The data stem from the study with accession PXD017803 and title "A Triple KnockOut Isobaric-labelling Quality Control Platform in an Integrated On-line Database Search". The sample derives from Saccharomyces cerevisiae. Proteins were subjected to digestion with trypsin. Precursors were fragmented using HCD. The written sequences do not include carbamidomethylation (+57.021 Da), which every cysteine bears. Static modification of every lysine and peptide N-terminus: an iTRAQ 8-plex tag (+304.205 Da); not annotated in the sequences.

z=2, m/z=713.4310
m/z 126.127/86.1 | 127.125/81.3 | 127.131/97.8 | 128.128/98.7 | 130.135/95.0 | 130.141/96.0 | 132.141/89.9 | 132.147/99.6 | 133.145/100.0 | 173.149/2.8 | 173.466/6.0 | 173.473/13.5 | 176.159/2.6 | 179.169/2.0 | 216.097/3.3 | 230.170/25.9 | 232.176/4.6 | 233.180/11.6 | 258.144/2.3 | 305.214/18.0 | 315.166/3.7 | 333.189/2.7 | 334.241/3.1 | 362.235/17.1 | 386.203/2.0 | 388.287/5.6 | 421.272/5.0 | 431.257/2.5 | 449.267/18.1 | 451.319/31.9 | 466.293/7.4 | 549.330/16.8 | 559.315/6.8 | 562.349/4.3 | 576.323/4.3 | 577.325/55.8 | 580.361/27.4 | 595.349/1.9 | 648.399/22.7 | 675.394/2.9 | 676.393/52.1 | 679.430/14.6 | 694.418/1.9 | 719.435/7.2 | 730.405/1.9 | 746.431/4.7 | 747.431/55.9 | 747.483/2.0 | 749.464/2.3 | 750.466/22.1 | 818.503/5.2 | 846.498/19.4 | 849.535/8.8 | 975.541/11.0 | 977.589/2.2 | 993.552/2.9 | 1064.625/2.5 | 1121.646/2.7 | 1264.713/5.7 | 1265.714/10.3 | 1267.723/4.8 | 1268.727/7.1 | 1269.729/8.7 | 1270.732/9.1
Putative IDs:
- GSQVAVEK, probability 99%
PTMs: only the fixed ones
Elemental formula: C48[13C]14H108N16[15N]2O19
Intensity explained: 30%
Cleavages seen: 7 of 7
Protein match: Heat shock protein 60, mitochondrial (HSP60, P19882)
Species: Saccharomyces cerevisiae
Observed mass: 1424.847 Da
Assignments:
m/z 126.127/86.1 = n/a | 127.125/81.3 = n/a | 127.131/97.8 = n/a | 128.128/98.7 = n/a | 130.135/95.0 = n/a | 130.141/96.0 = n/a | 132.141/89.9 = n/a | 132.147/99.6 = n/a | 133.145/100.0 = n/a | 173.149/2.8 = n/a | 173.466/6.0 = n/a | 173.473/13.5 = n/a | 176.159/2.6 = n/a | 179.169/2.0 = n/a | 216.097/3.3 = n/a | 230.170/25.9 = n/a | 232.176/4.6 = n/a | 233.180/11.6 = n/a | 258.144/2.3 = n/a | 305.214/18.0 = whole tag | 315.166/3.7 = int(SQV) | 333.189/2.7 = n/a | 334.241/3.1 = a1 | 362.235/17.1 = b1 | 386.203/2.0 = int(SQVA) | 388.287/5.6 = n/a | 421.272/5.0 = a2 | 431.257/2.5 = b2-H2O | 449.267/18.1 = b2 | 451.319/31.9 = y1 | 466.293/7.4 = n/a | 549.330/16.8 = a3 | 559.315/6.8 = b3-H2O | 562.349/4.3 = y2-H2O | 576.323/4.3 = n/a | 577.325/55.8 = b3 | 580.361/27.4 = y2 | 595.349/1.9 = n/a | 648.399/22.7 = a4 | 675.394/2.9 = n/a | 676.393/52.1 = b4 | 679.430/14.6 = y3 | 694.418/1.9 = n/a | 719.435/7.2 = a5 | 730.405/1.9 = b5-NH3 | 746.431/4.7 = n/a | 747.431/55.9 = b5 | 747.483/2.0 = n/a | 749.464/2.3 = n/a | 750.466/22.1 = y4 | 818.503/5.2 = a6 | 846.498/19.4 = b6 | 849.535/8.8 = y5 | 975.541/11.0 = b7 | 977.589/2.2 = y6 | 993.552/2.9 = n/a | 1064.625/2.5 = y7 | 1121.646/2.7 = n/a | 1264.713/5.7 = n/a | 1265.714/10.3 = n/a | 1267.723/4.8 = n/a | 1268.727/7.1 = n/a | 1269.729/8.7 = n/a | 1270.732/9.1 = n/a